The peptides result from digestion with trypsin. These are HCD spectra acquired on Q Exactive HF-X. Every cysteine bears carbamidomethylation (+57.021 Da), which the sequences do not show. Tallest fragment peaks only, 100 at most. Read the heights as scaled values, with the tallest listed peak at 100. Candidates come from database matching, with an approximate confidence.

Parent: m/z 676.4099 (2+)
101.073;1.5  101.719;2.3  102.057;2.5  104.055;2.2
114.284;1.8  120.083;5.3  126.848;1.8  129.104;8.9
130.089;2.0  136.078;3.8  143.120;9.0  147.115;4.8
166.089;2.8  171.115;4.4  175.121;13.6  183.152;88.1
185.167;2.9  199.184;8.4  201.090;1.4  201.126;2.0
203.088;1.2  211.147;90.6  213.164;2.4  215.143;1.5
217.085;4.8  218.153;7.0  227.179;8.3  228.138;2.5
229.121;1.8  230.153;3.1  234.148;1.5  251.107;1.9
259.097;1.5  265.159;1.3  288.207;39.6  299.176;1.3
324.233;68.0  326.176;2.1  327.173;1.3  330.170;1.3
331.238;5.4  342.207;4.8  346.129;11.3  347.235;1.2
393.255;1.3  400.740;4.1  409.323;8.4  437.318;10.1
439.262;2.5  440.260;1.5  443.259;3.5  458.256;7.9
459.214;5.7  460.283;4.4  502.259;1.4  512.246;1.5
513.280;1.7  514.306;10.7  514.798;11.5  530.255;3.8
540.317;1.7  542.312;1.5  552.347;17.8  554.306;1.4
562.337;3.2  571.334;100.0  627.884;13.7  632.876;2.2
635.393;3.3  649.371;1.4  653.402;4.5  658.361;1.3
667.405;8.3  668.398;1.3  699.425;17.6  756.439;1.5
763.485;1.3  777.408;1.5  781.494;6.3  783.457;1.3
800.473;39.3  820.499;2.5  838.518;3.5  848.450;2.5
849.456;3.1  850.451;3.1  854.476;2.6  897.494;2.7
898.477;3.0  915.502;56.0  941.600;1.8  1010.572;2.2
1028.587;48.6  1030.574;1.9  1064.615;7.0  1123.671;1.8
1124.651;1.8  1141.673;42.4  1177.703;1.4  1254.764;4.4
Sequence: PILLDTKGPEIR, probability 0.99
Monoisotopic mass: 1350.7871 Da
Precursor error: +13.4 ppm
Intensity explained: 73%
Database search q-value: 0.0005
Observed mass: 1350.805 Da
Peptide ends: one end was not made by the enzyme
Ion assignments: 102.057 (imm. E) | 175.121 (y1) | 183.152 (a2) | 199.184 (int(IL-CO)) | 201.126 (int(LD-CO)) | 211.147 (b2) | 217.085 (int(DT)) | 227.179 (int(IL)) | 229.121 (int(LD)) | 230.153 (int(TK)) | 288.207 (y2) | 324.233 (b3) | 330.170 (int(LDT)) | 342.207 (int(LLD)) | 400.740 (y7++) | 409.323 (a4) | 437.318 (b4) | 443.259 (int(LLDT)) | 458.256 (y8++) | 514.306 (y4) | 514.798 (y9++) | 552.347 (b5) | 554.306 (y5-NH3) | 562.337 (y10-H2O++) | 627.884 (y11++) | 653.402 (b6) | 667.405 (precursor-H2O++) | 699.425 (y6) | 763.485 (b7-H2O) | 781.494 (b7) | 800.473 (y7) | 820.499 (b8-H2O) | 838.518 (b8) | 897.494 (y8-H2O) | 898.477 (y8-NH3) | 915.502 (y8) | 1010.572 (y9-H2O) | 1028.587 (y9) | 1064.615 (b10) | 1123.671 (y10-H2O) | 1124.651 (y10-NH3) | 1141.673 (y10) | 1177.703 (b11) | 1254.764 (y11)